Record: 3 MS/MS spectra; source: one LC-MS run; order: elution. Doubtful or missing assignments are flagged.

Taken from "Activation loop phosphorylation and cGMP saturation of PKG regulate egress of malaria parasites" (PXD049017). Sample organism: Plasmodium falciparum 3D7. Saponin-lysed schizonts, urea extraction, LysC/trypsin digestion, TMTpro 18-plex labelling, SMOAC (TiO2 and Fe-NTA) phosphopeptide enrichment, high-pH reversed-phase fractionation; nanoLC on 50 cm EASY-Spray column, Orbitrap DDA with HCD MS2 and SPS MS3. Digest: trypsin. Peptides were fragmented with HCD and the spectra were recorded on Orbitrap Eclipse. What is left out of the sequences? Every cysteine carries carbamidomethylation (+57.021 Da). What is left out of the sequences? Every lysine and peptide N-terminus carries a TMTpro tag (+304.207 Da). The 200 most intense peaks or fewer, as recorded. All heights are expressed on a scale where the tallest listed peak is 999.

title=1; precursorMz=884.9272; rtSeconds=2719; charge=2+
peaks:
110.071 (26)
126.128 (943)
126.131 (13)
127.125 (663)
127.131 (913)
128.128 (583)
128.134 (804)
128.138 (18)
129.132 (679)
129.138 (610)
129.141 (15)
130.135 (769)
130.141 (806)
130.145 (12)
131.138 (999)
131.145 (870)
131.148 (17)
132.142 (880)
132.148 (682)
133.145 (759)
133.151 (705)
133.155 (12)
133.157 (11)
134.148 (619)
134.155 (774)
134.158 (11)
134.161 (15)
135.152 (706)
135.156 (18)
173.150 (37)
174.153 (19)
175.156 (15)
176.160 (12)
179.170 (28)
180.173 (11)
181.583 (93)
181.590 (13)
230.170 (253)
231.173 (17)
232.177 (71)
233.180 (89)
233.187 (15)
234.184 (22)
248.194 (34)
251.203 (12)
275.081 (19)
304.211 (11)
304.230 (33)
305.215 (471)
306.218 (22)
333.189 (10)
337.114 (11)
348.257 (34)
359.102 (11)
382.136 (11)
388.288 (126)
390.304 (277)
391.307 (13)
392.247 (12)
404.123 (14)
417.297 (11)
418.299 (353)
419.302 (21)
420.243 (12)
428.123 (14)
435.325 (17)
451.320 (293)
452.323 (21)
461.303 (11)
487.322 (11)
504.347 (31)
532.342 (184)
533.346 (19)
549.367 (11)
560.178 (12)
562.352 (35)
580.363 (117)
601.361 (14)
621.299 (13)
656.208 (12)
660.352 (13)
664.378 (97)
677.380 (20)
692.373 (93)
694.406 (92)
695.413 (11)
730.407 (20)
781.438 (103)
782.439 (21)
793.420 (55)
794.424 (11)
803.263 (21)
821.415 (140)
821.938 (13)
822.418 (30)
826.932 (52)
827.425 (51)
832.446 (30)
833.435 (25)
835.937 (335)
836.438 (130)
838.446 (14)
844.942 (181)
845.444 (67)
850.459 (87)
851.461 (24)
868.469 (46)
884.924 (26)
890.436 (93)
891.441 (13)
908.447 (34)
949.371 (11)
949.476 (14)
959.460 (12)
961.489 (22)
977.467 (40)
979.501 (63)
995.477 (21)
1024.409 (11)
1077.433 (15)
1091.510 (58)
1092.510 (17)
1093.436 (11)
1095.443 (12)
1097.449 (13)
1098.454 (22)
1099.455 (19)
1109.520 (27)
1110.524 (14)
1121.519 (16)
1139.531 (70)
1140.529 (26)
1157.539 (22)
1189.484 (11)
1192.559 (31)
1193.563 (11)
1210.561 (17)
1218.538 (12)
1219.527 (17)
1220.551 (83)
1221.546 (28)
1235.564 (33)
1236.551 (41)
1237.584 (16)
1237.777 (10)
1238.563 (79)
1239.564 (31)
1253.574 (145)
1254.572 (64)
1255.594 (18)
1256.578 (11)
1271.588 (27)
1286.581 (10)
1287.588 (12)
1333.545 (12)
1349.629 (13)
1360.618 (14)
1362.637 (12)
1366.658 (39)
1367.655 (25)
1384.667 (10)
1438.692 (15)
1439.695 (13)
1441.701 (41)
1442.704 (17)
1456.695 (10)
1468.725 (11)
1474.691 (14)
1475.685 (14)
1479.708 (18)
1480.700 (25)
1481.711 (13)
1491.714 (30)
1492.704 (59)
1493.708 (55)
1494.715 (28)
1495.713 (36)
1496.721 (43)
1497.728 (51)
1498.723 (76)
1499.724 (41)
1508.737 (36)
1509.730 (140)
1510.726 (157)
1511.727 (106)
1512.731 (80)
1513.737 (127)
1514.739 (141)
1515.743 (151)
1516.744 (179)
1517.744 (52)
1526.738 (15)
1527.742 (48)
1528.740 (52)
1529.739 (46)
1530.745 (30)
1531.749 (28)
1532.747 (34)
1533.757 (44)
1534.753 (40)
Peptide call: INCES(ph)SNEK
ID confidence: 75%
Alternatives: INCESS(ph)NEK, 25%
Localization is not certain.
Fragment annotation for the leading candidate:
- reporter ion, 131.138
- reporter ion, 126.128
- reporter ion, 127.131
- reporter ion, 132.142
- reporter ion, 131.145
- reporter ion, 130.141
- reporter ion, 128.134
- reporter ion, 134.155
- reporter ion, 130.135
- reporter ion, 133.145
- reporter ion, 135.152
- reporter ion, 133.151
- reporter ion, 132.148
- reporter ion, 129.132
- reporter ion, 127.125
- reporter ion, 134.148
- reporter ion, 129.138
- reporter ion, 128.128
- whole tag, 305.215
- b1, 418.299
- parent-H3PO4²⁺, 835.937
- y1, 451.320
- a1, 390.304
- b2, 532.342
- y8-H3PO4, 1253.574
- b4, 821.415
- parent-H3PO4²⁺+i, 836.438
- y2, 580.363
- y4, 781.438
- a3, 664.378
- b3, 692.373
- b5-H3PO4, 890.436
- y3, 694.406
- y5-H3PO4, 850.459
- b8-H3PO4, 1220.551
- y7-H3PO4, 1139.531
- y8-H3PO4+i, 1254.572
- y6-H3PO4, 979.501
- b7-H3PO4, 1091.510
- a4, 793.420
- b6-H3PO4, 977.467
- y2-H2O, 562.352
- a2, 504.347
- b4+i, 822.418
- b8-H3PO4+i, 1221.546
- parent²⁺, 884.924
- y7-H3PO4+i, 1140.529
- y5-H3PO4+i, 851.461
- whole tag+i, 306.218
- y4+i, 782.439
- b1+i, 419.302
- y1+i, 452.323
- y3-NH3, 677.380
- int NC, 275.081
- b2+i, 533.346
- reporter ion, 135.156
- reporter ion, 128.138
- b7-H3PO4+i, 1092.510
- reporter ion, 131.148
- reporter ion, 129.141
- reporter ion, 134.161
- int NCE, 404.123
- reporter ion, 126.131
- b5-H3PO4+i, 891.441
- a1+i, 391.307
- reporter ion, 133.155
- y8-H2O, 1333.545
- reporter ion, 130.145
- reporter ion, 133.157
- b7, 1189.484
- a4+i, 794.424
- reporter ion, 134.158
- y3+i, 695.413

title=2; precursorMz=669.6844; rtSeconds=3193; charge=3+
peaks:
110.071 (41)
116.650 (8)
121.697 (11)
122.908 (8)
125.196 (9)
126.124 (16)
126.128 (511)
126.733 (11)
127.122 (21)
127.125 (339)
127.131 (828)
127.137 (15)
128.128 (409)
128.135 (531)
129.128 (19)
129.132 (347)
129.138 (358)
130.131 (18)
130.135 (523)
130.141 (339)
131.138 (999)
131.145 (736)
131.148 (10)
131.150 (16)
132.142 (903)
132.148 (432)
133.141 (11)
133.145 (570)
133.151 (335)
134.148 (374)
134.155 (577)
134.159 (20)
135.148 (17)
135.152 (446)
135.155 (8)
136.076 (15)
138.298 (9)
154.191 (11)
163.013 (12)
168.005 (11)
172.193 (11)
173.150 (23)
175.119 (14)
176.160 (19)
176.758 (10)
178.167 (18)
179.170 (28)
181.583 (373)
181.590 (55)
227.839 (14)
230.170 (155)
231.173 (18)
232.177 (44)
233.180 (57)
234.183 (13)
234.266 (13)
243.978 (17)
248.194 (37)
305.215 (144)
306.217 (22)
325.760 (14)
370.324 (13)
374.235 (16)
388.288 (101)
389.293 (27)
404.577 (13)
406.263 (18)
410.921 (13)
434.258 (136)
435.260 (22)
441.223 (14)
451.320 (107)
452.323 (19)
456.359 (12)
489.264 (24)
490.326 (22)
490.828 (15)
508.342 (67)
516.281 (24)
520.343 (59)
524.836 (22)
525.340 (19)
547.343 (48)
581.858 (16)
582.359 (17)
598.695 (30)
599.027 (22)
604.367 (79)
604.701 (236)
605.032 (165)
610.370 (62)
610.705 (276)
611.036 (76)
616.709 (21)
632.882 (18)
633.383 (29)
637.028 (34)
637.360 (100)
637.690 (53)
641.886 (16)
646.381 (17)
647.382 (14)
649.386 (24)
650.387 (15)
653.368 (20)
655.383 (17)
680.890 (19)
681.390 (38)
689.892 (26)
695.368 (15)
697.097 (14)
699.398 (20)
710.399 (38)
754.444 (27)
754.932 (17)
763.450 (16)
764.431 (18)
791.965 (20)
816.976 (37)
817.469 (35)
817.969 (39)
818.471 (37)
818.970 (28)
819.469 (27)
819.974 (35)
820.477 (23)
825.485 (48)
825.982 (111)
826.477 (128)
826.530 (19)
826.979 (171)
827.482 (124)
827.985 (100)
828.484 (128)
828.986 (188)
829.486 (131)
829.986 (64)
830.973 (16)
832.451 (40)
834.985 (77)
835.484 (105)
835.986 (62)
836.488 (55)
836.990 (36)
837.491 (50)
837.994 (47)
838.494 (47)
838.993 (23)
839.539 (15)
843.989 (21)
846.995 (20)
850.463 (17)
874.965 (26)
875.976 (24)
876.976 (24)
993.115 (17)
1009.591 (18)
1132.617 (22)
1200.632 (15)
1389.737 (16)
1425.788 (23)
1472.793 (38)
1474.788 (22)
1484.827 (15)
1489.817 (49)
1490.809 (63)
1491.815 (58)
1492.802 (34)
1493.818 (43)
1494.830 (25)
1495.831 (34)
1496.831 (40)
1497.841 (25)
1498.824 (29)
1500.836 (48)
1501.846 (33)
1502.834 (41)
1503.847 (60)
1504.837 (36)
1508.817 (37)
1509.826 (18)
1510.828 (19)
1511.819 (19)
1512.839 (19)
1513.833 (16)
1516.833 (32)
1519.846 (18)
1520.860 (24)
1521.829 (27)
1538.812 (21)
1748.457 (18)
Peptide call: EIKS(ph)NES(ph)K
ID confidence: 90%
Fragment annotation:
- reporter ion, 131.138
- reporter ion, 132.142
- reporter ion, 127.131
- reporter ion, 131.145
- reporter ion, 134.155
- reporter ion, 133.145
- reporter ion, 128.135
- reporter ion, 130.135
- reporter ion, 126.128
- reporter ion, 135.152
- reporter ion, 132.148
- reporter ion, 128.128
- reporter ion, 134.148
- reporter ion, 129.138
- reporter ion, 129.132
- reporter ion, 127.125
- reporter ion, 130.141
- reporter ion, 133.151
- whole tag, 305.215
- b1, 434.258
- y1, 451.320
- y2-H3PO4, 520.343
- b2, 547.343
- parent-H3PO4³⁺, 637.028
- y3-H3PO4, 649.386
- b3²⁺, 490.326
- whole tag+i, 306.217
- b1+i, 435.260
- b4-H3PO4²⁺, 524.836
- reporter ion, 127.122
- reporter ion, 134.159
- reporter ion, 129.128
- b4-H3PO4²⁺+i, 525.340
- y1+i, 452.323
- reporter ion, 130.131
- a1, 406.263
- b5-H3PO4²⁺+i, 582.359
- b6-H3PO4²⁺, 646.381
- reporter ion, 135.148
- reporter ion, 131.150
- reporter ion, 126.124
- b5-H3PO4²⁺, 581.858
- b6, 1389.737
- b6²⁺, 695.368
- reporter ion, 127.137
- b3²⁺+i, 490.828
- y3-H3PO4+i, 650.387
- reporter ion, 133.141
- reporter ion, 131.148
- reporter ion, 135.155

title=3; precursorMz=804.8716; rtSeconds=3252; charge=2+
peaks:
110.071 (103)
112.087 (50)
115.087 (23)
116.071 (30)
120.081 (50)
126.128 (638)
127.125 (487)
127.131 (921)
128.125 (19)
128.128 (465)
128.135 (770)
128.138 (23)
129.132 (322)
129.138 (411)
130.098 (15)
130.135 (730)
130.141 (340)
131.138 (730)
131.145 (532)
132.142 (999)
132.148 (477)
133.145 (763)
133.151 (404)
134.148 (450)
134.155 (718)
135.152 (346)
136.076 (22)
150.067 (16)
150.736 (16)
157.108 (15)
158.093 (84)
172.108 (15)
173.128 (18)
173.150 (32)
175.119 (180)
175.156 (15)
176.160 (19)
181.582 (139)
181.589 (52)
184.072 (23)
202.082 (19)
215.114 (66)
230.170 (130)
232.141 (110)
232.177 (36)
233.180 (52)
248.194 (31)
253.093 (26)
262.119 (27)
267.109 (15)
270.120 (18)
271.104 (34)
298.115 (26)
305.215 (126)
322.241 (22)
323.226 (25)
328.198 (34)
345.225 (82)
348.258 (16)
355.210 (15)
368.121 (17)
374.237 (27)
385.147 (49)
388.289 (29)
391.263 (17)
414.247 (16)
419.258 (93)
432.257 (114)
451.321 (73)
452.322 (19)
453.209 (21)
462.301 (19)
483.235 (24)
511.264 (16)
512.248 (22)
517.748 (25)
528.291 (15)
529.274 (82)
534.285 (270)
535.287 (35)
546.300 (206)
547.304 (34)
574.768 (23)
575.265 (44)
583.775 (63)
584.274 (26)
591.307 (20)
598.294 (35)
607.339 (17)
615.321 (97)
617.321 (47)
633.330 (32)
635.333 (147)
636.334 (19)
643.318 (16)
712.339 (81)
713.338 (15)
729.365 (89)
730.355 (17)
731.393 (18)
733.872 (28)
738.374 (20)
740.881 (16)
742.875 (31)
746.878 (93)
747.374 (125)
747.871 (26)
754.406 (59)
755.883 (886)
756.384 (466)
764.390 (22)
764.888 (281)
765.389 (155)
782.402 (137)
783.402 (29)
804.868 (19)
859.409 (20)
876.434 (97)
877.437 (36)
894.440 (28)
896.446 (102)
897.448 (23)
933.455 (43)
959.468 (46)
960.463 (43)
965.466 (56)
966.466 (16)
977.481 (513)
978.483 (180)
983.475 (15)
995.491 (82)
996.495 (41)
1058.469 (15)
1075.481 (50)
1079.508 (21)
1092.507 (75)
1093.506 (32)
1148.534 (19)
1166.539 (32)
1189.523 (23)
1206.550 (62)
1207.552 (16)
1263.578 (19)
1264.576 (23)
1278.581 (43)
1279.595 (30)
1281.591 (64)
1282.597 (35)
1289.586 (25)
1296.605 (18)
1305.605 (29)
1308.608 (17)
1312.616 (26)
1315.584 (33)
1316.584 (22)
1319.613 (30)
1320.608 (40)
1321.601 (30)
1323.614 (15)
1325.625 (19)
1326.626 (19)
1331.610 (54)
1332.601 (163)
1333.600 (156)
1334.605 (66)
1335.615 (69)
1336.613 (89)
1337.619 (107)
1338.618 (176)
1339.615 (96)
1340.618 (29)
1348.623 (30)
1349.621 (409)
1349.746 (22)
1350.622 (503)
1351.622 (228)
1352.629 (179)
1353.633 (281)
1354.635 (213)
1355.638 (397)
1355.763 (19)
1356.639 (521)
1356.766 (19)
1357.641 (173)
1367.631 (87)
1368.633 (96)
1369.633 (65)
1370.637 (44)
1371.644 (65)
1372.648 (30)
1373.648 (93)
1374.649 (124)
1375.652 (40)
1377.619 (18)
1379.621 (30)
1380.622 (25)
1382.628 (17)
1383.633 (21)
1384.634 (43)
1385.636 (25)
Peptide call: NDTFNS(ph)NSLGR
ID confidence: 99%
Fragment annotation:
- reporter ion, 132.142
- reporter ion, 127.131
- parent-H3PO4²⁺, 755.883
- reporter ion, 128.135
- reporter ion, 133.145
- reporter ion, 131.138
- reporter ion, 130.135
- reporter ion, 134.155
- reporter ion, 126.128
- reporter ion, 131.145
- y9-H3PO4, 977.481
- reporter ion, 127.125
- reporter ion, 132.148
- parent-H3PO4²⁺+i, 756.384
- reporter ion, 128.128
- reporter ion, 134.148
- reporter ion, 129.138
- reporter ion, 133.151
- reporter ion, 135.152
- reporter ion, 130.141
- reporter ion, 129.132
- b2, 534.285
- y5, 546.300
- y1, 175.119
- y9-H3PO4+i, 978.483
- b3, 635.333
- b4, 782.402
- whole tag, 305.215
- y4, 432.257
- y2, 232.141
- b5, 896.446
- y8-H3PO4, 876.434
- y6-H3PO4, 615.321
- b1, 419.258
- y7-H3PO4, 729.365
- y1-NH3, 158.093
- y5-NH3, 529.274
- y3, 345.225
- y10-H3PO4, 1092.507
- y2-NH3, 215.114
- a4, 754.406
- b6-H3PO4, 965.466
- imm(R-NH3), 112.087
- imm(F), 120.081
- b3-H2O, 617.321
- y8-H3PO4+i, 877.437
- b2+i, 535.287
- y3-NH3, 328.198
- y5+i, 547.304
- b8-H3PO4, 1166.539
- y10-H3PO4+i, 1093.506
- b4+i, 783.402
- reporter ion, 128.138
- b5+i, 897.448
- b4-H2O, 764.390
- b7-H3PO4, 1079.508
- b3+i, 636.334
- reporter ion, 128.125
- parent²⁺, 804.868
- a3, 607.339
- a1, 391.263
- y4-H2O, 414.247
- b6-H3PO4+i, 966.466
- y1-H2O, 157.108
- y5-H2O, 528.291